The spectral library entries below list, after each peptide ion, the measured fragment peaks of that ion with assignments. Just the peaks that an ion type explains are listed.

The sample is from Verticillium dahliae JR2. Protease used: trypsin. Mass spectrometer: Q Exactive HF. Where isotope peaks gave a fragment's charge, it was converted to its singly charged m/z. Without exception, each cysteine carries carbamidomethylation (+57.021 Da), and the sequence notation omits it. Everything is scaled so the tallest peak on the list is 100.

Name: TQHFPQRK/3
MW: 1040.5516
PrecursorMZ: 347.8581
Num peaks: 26
74.061 23 y1++
84.045 15 imm Q-NH3
84.082 21 imm K-NH3
101.072 4 imm Q
110.072 40 imm H
120.081 32 imm F
129.103 15 y1-H2O
130.087 3 y1-NH3
147.113 7 y1
226.117 2 PQ internal
230.114 2 b2
257.140 21 HF-CO internal
285.135 18 HF internal
303.213 4 y2
338.198 3 y5++
367.173 12 b3
382.218 2 PQR internal
414.244 3 y3-NH3
431.273 10 y3
448.231 2 b7++
511.299 10 y4-NH3
528.327 100 y4
658.374 3 y5-NH3
675.396 21 y5
812.456 18 y6
923.485 17 y7-NH3
ID confidence: near certain, 99%

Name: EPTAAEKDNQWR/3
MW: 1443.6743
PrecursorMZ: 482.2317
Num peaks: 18
101.072 18 imm Q
102.056 28 a1
175.119 59 y1
209.090 60 b2-H2O
226.119 14 TAA-H2O internal
244.130 15 TAA internal
310.139 50 b3-H2O
361.195 27 y2
488.236 9 y7++
489.256 21 y3
515.244 15 y8-NH3++
603.299 50 y4
718.327 91 y5
846.423 94 y6
957.453 36 y7-H2O
1046.504 100 y8
1117.539 57 y9
1218.587 40 y10
ID confidence: near certain, 99%